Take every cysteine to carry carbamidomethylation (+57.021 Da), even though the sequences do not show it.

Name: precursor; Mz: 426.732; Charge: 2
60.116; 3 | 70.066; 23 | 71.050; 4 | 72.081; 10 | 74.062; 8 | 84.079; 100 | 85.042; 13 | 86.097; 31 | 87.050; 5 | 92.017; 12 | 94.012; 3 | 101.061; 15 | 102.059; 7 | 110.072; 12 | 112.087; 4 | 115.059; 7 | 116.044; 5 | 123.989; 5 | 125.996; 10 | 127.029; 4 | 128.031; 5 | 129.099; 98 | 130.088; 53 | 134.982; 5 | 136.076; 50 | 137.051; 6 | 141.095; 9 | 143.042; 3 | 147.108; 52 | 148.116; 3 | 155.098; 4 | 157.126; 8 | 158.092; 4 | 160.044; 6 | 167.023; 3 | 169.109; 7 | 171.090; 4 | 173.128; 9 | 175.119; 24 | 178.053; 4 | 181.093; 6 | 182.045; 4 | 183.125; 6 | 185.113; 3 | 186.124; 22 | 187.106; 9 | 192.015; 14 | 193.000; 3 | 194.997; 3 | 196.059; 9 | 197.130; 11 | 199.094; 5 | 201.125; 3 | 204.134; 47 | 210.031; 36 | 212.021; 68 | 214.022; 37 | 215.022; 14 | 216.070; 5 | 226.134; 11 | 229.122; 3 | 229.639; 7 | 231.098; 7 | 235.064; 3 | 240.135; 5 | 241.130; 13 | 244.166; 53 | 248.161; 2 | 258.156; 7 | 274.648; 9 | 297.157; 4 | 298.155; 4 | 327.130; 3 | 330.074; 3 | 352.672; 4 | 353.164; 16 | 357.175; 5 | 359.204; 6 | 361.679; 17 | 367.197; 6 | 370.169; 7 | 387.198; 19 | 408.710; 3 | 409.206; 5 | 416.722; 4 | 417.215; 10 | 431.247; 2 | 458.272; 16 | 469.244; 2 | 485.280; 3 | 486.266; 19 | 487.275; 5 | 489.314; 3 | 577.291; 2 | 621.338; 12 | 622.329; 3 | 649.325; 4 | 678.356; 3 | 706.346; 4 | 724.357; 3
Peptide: TREVYGK
Reliability: almost certain, 99%
Other candidates: none found
PTMs: none
Molecular formula: C37H61N11O12
Theoretical neutral mass: 851.4501 Da
Share of listed intensity explained: 26%
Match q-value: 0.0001
Protein match: Rod cGMP-specific 3',5'-cyclic phosphodiesterase subunit alpha (Pde6a, P27664)
Position in protein: 471-477
Taxon: Mus musculus
Peak labels:
130.088 y1-NH3
136.076 imm(Y)
204.134 y2
186.124 y2-H2O
486.266 b4
387.198 b3
458.272 a4
241.130 b2-NH3
621.338 a5
72.081 imm(V)
187.106 y2-NH3
370.169 b3-NH3
258.156 b2
367.197 y3
359.204 a3
649.325 b5
112.087 imm(R-NH3)
706.346 b6
298.155 y5++
678.356 a6
577.291 y5-H2O
469.244 b4-NH3

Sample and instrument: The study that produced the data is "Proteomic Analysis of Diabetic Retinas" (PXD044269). The sample material stems from Mus musculus. The proteins were cleaved with trypsin. Mass spectrometer: LTQ Orbitrap Velos.